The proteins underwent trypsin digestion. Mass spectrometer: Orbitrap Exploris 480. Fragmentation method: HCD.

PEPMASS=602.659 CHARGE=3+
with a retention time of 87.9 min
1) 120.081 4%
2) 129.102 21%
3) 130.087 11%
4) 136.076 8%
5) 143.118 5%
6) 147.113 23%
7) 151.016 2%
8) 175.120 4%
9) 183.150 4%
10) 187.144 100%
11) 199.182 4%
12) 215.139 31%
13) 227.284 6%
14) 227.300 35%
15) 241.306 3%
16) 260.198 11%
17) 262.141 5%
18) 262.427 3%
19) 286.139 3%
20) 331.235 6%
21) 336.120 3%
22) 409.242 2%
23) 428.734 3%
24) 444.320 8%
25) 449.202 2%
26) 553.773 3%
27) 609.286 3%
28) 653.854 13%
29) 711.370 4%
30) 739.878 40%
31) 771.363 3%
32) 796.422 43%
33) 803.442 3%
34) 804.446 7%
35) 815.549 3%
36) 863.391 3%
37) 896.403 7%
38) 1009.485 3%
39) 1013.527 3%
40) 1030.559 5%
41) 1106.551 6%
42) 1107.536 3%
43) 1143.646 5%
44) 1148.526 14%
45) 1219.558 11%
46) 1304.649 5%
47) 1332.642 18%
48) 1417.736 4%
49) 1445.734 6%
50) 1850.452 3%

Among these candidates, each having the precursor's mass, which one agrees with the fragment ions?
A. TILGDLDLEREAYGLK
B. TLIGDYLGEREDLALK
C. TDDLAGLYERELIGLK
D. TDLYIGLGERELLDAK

B
Number of matched b and y ions: 7 for A, 11 for B, 2 for C and 3 for D.

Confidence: very strong
What each peak is: 129.102 is y1-H2O | 130.087 is y1-NH3 | 136.076 is Y immonium | 147.113 is y1 | 187.144 is a2 | 215.139 is b2 | 260.198 is y2 | 286.139 is int. IGD | 331.235 is y3 | 336.120 is int. GDY | 444.320 is y4 | 449.202 is int. IGDY | 653.854 is y11²⁺ | 711.370 is y12²⁺ | 739.878 is y13²⁺ | 796.422 is y14²⁺ | 1013.527 is y9-NH3 | 1030.559 is y9 | 1143.646 is y10